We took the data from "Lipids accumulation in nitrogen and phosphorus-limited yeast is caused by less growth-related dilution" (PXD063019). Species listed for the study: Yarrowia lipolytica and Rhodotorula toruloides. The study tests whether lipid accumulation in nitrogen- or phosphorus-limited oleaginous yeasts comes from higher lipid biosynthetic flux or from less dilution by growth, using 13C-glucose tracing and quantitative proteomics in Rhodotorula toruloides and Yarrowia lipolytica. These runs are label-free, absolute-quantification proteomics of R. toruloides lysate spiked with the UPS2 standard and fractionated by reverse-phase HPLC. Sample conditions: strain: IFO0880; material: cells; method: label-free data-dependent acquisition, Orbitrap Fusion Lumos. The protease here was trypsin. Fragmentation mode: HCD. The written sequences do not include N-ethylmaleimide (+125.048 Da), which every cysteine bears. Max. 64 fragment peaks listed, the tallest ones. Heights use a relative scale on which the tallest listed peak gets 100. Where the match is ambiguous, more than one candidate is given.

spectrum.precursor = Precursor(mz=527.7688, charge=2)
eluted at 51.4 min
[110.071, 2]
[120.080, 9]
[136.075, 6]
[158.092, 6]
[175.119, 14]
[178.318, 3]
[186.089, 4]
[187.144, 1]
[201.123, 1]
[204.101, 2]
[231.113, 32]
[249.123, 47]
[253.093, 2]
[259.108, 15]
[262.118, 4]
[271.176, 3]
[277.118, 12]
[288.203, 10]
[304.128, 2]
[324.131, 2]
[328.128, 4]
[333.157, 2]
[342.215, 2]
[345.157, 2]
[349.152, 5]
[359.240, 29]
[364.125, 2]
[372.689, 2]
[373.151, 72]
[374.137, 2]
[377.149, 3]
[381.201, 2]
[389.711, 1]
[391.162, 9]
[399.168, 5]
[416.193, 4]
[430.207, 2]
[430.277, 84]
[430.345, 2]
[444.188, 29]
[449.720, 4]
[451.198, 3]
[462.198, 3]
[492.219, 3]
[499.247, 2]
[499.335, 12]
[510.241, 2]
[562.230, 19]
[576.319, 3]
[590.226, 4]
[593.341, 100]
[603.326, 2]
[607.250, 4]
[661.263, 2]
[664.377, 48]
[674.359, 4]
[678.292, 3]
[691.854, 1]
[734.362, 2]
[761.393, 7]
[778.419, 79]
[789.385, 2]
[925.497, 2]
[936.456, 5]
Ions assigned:
mz,ion
593.341,y5
430.277,y4
778.419,y7
373.151,b3-H2O
664.377,y6
249.123,a2
359.240,y3
444.188,b4-H2O
259.108,b2-H2O
175.119,y1
277.118,b2
288.203,y2
391.162,b3
120.080,imm F
761.393,y7-NH3
136.075,imm Y
158.092,y1-NH3
349.152,int(NAY)
186.089,int(NA)
607.250,b5-H2O
262.118,int(FN)
462.198,b4
271.176,y2-NH3
678.292,b6-H2O
576.319,y5-NH3
925.497,y8
342.215,y3-NH3
381.201,y7-NH3++
374.137,b3-NH3
333.157,int(FNA)
389.711,y7++
Likeliest peptide: EFNAYAALR, 99%
Mods: none | Mass error: -1.2 ppm | Explained intensity: 82%